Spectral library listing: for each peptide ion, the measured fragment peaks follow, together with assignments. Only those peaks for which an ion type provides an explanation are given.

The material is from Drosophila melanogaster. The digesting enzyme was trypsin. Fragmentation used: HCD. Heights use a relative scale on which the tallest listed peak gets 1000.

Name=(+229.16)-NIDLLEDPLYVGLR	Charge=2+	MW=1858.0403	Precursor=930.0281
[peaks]
picco 112.087 int. 30 (immonium R-NH3)
picco 136.076 int. 232 (immonium Y)
picco 158.093 int. 64 (y1-NH3)
picco 175.119 int. 201 (y1)
picco 183.150 int. 64 (internal PL-CO)
picco 185.093 int. 30 (internal DP-CO)
picco 211.145 int. 85 (internal PL)
picco 213.087 int. 31 (internal DP)
picco 230.171 int. 290 (cleaved tag)
picco 316.219 int. 79 (a1)
picco 344.214 int. 248 (b1)
picco 358.162 int. 31 (internal LED)
picco 374.209 int. 77 (internal PLY)
picco 429.304 int. 65 (a2)
picco 444.295 int. 28 (y4)
picco 457.300 int. 60 (b2)
picco 572.326 int. 337 (b3)
picco 685.409 int. 126 (b4)
picco 798.495 int. 97 (b5)
picco 800.470 int. 29 (y7-NH3)
picco 817.495 int. 1000 (y7)
picco 927.538 int. 63 (b6)
picco 932.522 int. 48 (y8)
picco 1042.567 int. 296 (b7)
picco 1061.561 int. 35 (y9)
picco 1174.653 int. 33 (y10)
picco 1287.730 int. 66 (y11)
picco 1402.758 int. 54 (y12)
picco 1515.844 int. 28 (y13)
//
ID confidence: very high, 99%

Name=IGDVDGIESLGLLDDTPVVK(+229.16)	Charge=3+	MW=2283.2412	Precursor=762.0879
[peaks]
picco 143.118 int. 202 (a2)
picco 169.134 int. 575 (internal PV-CO)
picco 171.113 int. 172 (b2)
picco 173.129 int. 75 (internal SL-CO)
picco 183.113 int. 58 (internal SL-H2O)
picco 187.108 int. 95 (internal DV-CO)
picco 189.087 int. 50 (internal ES-CO)
picco 197.129 int. 349 (internal PV)
picco 199.071 int. 58 (internal ES-H2O)
picco 201.124 int. 109 (internal SL)
picco 215.103 int. 84 (internal DV)
picco 217.082 int. 101 (internal ES)
picco 229.119 int. 107 (internal LD)
picco 230.170 int. 333 (cleaved tag)
picco 231.061 int. 64 (internal DD)
picco 258.145 int. 141 (a3)
picco 272.125 int. 75 (internal GDV)
picco 284.198 int. 52 (internal LGL)
picco 286.140 int. 277 (b3)
picco 296.197 int. 60 (internal PVV)
picco 314.098 int. 49 (internal DDT-H2O)
picco 332.110 int. 76 (internal DDT)
picco 336.237 int. 124 (y4++)
picco 344.146 int. 95 (internal LDD)
picco 357.214 int. 91 (a4)
picco 371.231 int. 47 (internal SLGL)
picco 376.277 int. 710 (y1)
picco 385.209 int. 63 (b4)
picco 387.151 int. 77 (internal GDVD)
picco 387.187 int. 49 (internal GIES)
picco 399.224 int. 58 (internal GLLD)
picco 475.346 int. 1000 (y2)
picco 500.238 int. 54 (b5)
picco 529.262 int. 60 (a6)
picco 539.250 int. 55 (b6-H2O)
picco 557.259 int. 76 (b6)
picco 574.414 int. 376 (y3)
picco 642.347 int. 58 (a7)
picco 670.345 int. 46 (b7)
picco 671.467 int. 863 (y4)
picco 772.517 int. 52 (y5)
picco 869.532 int. 55 (y6-H2O)
picco 1002.575 int. 47 (y7)
//
ID confidence: very high, 99%

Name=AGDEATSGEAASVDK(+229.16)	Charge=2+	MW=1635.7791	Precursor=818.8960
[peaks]
picco 216.098 int. 81 (a3)
picco 230.170 int. 722 (cleaved tag)
picco 244.093 int. 417 (b3)
picco 256.093 int. 150 (internal SGE-H2O)
picco 258.109 int. 81 (internal GEA)
picco 258.145 int. 129 (internal ASV)
picco 274.103 int. 80 (internal SGE)
picco 302.099 int. 143 (internal GDE)
picco 316.115 int. 181 (internal DEA)
picco 345.141 int. 116 (a4)
picco 355.125 int. 126 (b4-H2O)
picco 373.136 int. 199 (b4)
picco 376.276 int. 1000 (y1)
picco 444.174 int. 86 (b5)
picco 491.304 int. 355 (y2)
picco 590.372 int. 255 (y3)
picco 677.404 int. 632 (y4)
picco 748.442 int. 490 (y5)
picco 948.521 int. 125 (y7)
picco 1005.545 int. 410 (y8)
picco 1092.576 int. 390 (y9)
picco 1193.625 int. 218 (y10)
//
ID confidence: very high, 99%